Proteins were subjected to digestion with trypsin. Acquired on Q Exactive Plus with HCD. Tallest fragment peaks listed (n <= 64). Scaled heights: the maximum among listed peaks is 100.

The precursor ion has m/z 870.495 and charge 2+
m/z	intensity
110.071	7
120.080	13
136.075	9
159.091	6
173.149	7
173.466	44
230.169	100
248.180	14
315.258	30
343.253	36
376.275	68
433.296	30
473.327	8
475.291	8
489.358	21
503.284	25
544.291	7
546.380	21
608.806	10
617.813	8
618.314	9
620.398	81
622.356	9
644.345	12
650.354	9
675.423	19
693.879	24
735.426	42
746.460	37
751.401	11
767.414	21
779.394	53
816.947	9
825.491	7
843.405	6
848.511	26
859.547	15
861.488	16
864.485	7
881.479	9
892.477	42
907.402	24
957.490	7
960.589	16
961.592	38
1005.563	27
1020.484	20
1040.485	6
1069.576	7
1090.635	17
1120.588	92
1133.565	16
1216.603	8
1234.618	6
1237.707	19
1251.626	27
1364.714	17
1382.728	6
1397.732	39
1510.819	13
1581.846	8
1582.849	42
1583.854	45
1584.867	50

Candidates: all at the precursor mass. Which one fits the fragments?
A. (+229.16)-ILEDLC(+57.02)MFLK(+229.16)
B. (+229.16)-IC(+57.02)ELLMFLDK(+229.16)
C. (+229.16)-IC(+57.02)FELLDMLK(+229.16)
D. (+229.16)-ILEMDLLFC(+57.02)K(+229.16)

Candidate C. Matching b and y ions: 6 for A, 6 for B, 18 for C and 4 for D.

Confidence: high, 99%
Fragment assignments:
230.17 → tag ion
1120.59 → b7
620.40 → y3
376.28 → y1
779.39 → b4
735.43 → y4
892.48 → b5
1397.73 → y9
961.59 → y6
343.25 → b1
315.26 → a1
1251.63 → b8
1005.56 → b6
848.51 → y5
503.28 → b2
489.36 → y2
1237.71 → y8
1364.71 → b9
1090.64 → y7
861.49 → prec-H2O²⁺
120.08 → imm F
751.40 → a4
650.35 → b3
622.36 → a3
475.29 → a2
864.49 → a5